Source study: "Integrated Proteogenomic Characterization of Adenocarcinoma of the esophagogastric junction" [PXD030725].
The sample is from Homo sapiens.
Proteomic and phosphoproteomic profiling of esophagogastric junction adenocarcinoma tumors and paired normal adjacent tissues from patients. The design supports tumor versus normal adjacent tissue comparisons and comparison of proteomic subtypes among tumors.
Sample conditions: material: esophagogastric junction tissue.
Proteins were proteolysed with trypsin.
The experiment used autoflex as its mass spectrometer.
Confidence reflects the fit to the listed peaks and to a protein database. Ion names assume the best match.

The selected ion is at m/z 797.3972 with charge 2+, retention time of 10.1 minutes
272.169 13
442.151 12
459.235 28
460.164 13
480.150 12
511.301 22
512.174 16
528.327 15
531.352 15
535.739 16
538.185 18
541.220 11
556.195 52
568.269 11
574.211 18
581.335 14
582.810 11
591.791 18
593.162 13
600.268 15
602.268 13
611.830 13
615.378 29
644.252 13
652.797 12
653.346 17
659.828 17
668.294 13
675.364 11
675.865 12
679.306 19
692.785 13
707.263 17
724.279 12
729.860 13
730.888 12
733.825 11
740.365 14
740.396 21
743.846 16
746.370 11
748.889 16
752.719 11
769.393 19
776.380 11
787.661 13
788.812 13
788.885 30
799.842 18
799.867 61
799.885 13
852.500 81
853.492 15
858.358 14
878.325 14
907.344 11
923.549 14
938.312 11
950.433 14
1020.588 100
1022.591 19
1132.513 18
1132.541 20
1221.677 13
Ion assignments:
m/z 272.17: y2 +PR
m/z 528.33: y4 +QK
m/z 852.50: y7 +PQV
m/z 923.55: y8 +A
m/z 1020.59: y9 +P
m/z 1221.68: y11 +SN
m/z 675.36: y12(2+) +Q
m/z 460.16: b4
m/z 574.21: b5 +N
m/z 511.30: y4-NH3
m/z 730.89: y13-H2O(2+)
m/z 442.15: b4-H2O
m/z 556.20: b5-H2O
m/z 724.28: b7-H2O
m/z 788.89: precursor-NH3(2+)
m/z 581.34: internal PQVQK
m/z 675.87: y12(2+) isotope
Leading candidate: DEQSNPAPQVQKPR (99%)
Modifications: none | Precursor error: -6.8 ppm | Bond coverage: 8 of 13 | Protein match: Phosphatidylinositol 4,5-bisphosphate 3-kinase catalytic subunit delta isoform (PIK3CD, O00329) | Measured neutral mass: 1592.780 Da | Order not shown by the fragments: D1-E2, P8-V10, Q11-K12, P13-R14